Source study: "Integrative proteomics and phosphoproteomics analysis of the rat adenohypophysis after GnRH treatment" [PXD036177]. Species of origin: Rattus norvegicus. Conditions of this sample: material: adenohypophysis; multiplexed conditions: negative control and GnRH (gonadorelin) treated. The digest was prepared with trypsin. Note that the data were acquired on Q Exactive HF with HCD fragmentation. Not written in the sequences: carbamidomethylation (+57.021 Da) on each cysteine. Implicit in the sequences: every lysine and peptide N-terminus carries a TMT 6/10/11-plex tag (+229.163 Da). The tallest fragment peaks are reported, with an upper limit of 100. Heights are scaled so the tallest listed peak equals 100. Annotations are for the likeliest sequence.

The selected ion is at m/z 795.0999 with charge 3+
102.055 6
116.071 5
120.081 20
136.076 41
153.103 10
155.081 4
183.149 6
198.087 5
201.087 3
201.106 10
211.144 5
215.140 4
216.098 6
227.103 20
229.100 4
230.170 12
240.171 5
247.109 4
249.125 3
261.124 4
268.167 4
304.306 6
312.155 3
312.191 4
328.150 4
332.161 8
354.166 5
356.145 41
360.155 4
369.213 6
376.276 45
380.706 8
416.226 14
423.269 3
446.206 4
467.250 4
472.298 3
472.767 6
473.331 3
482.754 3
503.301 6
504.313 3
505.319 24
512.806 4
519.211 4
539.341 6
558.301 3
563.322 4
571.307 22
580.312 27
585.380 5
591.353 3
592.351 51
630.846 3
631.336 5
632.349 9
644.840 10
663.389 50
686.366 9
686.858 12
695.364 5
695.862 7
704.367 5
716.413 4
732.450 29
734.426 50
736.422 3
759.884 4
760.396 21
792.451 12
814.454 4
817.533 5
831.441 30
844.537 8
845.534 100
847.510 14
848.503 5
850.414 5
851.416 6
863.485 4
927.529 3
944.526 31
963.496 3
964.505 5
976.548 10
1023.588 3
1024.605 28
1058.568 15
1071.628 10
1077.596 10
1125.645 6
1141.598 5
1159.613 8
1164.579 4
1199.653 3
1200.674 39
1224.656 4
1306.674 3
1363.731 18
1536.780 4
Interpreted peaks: immonium E 102.055, immonium F 120.081, whole tag 230.170, y1 376.276, b3 503.301, y2 505.319, y3 592.351, b4 632.349, y4 663.389, y5-H2O 716.413, y5 734.426, b5 760.396, b6 831.441, y6 847.510, b7 944.526, y7 976.548, b8 1058.568, y8 1077.596, b9-H2O 1141.598, b9 1159.613, y9 1224.656, b10 1306.674, b12 1536.780
Proposed peptide: SSVEQALNTFTEIAASEK
Certainty: very strong
Mods: only the fixed ones; Chemical formula: C98[13C]8H173N23[15N]2O36; Monoisotopic mass: 2382.2684 Da; Precursor mass error: +4.0 ppm; Backbone bonds with an ion: 15 of 17; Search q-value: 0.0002; Protein's organism: Rattus norvegicus; Order taken from the database: S1-V3